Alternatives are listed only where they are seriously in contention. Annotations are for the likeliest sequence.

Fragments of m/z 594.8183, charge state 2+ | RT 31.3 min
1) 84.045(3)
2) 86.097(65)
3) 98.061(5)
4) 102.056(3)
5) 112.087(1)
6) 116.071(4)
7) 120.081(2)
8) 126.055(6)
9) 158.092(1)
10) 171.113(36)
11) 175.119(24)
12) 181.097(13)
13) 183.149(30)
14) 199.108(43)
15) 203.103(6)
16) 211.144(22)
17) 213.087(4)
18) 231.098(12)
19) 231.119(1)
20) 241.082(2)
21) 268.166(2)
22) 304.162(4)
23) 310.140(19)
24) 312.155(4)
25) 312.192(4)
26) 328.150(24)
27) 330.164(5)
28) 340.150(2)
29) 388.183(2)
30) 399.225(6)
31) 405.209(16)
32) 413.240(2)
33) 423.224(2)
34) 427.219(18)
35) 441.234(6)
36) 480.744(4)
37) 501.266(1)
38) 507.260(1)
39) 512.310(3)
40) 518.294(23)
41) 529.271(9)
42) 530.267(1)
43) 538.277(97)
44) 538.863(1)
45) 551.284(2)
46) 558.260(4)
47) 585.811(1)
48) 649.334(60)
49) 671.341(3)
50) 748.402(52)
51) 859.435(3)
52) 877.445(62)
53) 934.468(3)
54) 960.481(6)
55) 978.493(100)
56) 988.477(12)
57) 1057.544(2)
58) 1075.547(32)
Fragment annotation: 175.119 (y(1) +R), 304.162 (y(2) +E), 405.209 (y(3) +T), 518.294 (y(4) +L), 649.334 (y(5) +M), 748.402 (y(6) +V), 877.445 (y(7) +E), 978.493 (y(8) +T), 1075.547 (y(9) +P), 538.277 (y(9)²⁺), 211.144 (b(2) +IP), 312.192 (b(3) +T), 441.234 (b(4) +E), 671.341 (b(6) +VM), 158.092 (y(1)-NH3), 388.183 (y(3)-NH3), 501.266 (y(4)-NH3), 859.435 (y(7)-H2O), 960.481 (y(8)-H2O), 480.744 (y(8)-H2O²⁺), 1057.544 (y(9)-H2O), 529.271 (y(9)-H2O²⁺), 423.224 (b(4)-H2O), 183.149 (a(2)), 413.240 (a(4)), 585.811 (prec-H2O²⁺), 171.113 (PT-CO internal), 181.097 (PT-H2O internal), 199.108 (PT internal), 203.103 (TE-CO internal), 213.087 (TE-H2O internal), 231.098 (TE internal), 310.140 (PTE-H2O internal), 312.155 (TEV-H2O internal), 328.150 (PTE internal), 330.164 (TEV internal), 427.219 (PTEV internal), 558.260 (PTEVM internal), 84.045 (imm. E-H2O), 86.097 (imm. L/I), 102.056 (imm. E), 112.087 (imm. R-NH3)
Hits: {"IPTEVMLTER": "99%"}
Theoretical neutral mass: 1187.6220 Da
Share of listed intensity explained: 94%
Backbone bonds with an ion: 9 of 9
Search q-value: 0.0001
Source protein: Type VI secretion protein (MXAN_4808, Q1D304)
Species: Myxococcus xanthus
Precursor neutral mass: 1187.622 Da
Residues the ladder does not order: none

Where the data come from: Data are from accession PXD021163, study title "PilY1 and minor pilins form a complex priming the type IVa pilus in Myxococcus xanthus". Organism: Myxococcus xanthus DK 1622. The sample was digested using trypsin. The instrument used was Q Exactive.